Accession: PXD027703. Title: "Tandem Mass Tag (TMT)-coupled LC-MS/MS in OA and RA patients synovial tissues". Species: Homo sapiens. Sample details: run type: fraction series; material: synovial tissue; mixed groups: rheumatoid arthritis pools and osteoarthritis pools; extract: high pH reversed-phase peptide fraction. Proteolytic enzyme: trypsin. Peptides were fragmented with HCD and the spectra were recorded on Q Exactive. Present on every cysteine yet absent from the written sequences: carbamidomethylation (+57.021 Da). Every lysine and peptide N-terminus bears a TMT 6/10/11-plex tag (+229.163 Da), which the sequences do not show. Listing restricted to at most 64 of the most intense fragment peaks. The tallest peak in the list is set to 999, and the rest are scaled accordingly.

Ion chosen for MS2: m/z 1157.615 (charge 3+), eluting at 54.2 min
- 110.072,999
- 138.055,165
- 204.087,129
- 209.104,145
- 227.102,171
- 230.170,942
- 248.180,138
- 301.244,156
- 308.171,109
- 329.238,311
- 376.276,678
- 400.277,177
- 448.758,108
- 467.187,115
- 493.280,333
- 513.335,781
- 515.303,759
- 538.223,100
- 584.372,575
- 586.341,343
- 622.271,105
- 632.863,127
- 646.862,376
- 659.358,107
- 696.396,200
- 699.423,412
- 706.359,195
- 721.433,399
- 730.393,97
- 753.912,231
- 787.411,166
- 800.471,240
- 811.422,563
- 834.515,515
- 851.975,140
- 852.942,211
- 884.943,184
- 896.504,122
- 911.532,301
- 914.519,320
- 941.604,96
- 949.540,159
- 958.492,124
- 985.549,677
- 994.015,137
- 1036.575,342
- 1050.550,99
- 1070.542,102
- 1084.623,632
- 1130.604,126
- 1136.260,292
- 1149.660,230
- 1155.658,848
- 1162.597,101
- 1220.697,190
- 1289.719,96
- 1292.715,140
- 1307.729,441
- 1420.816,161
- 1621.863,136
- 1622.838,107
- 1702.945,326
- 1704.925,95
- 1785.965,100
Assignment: VADALTNAVAHVDDM(ox)PNALSALSDLHAHK
Posterior probability: 0.90
Modified residues: oxidation on M15
Monoisotopic mass: 3469.8029 Da
Share of listed intensity explained: 78%
Bond coverage: 26 of 28
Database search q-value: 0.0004
Explained peaks:
110.072	immonium H
209.104	internal-AH
230.170	whole tag
301.244	a1
308.171	internal-VAH
329.238	b1
376.276	y1
400.277	b2
467.187	internal-HVDD
513.335	y2
515.303	b3
584.372	y3
586.341	b4
646.862	b11(2+)
696.396	b12(2+)
699.423	b5
721.433	y4
753.912	b13(2+)
800.471	b6
811.422	b14(2+)
834.515	y5
851.975	y14(2+)
884.943	b15(2+)
896.504	b7-H2O
914.519	b7
949.540	y6
985.549	b8
1036.575	y7
1084.623	b9
1149.660	y8
1155.658	b10
1220.697	y9
1289.719	y10-H2O
1292.715	b11
1307.729	y10
1420.816	y11
1702.945	y14